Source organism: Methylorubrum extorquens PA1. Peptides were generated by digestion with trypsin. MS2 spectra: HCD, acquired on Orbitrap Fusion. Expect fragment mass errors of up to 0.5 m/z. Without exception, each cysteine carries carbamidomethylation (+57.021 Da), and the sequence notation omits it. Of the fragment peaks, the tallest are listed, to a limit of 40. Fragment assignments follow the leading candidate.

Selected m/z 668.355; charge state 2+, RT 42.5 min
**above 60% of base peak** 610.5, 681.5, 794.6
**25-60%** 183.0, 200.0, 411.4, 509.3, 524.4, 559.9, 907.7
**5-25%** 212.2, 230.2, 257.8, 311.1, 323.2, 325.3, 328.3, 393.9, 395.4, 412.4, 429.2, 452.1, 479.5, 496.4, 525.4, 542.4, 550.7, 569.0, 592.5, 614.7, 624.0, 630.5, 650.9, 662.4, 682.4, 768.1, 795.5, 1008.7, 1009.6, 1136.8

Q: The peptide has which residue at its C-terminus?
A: R, that is, arginine.

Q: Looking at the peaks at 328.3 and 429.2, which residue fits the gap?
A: They sit 100.9 apart, and that matches threonine (T) (residue mass 101.0).

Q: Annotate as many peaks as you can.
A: 395.4 is y(3), 509.3 is y(5), 610.5 is y(6), 681.5 is y(7), 794.6 is y(8), 907.7 is y(9), 1008.7 is y(10), 1136.8 is y(11), 569.0 is y(11) 2+, 328.3 is b(3), 429.2 is b(4), 542.4 is b(5), 592.5 is y(6)-H2O, 624.0 is y(12)-H2O 2+, 311.1 is b(3)-NH3, 411.4 is b(4)-H2O, 524.4 is b(5)-H2O, 682.4 is y(7) isotope, 795.5 is y(8) isotope, 1009.6 is y(10) isotope

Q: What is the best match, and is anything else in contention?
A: AQQTILATGGYGR
Chance of being right: 99%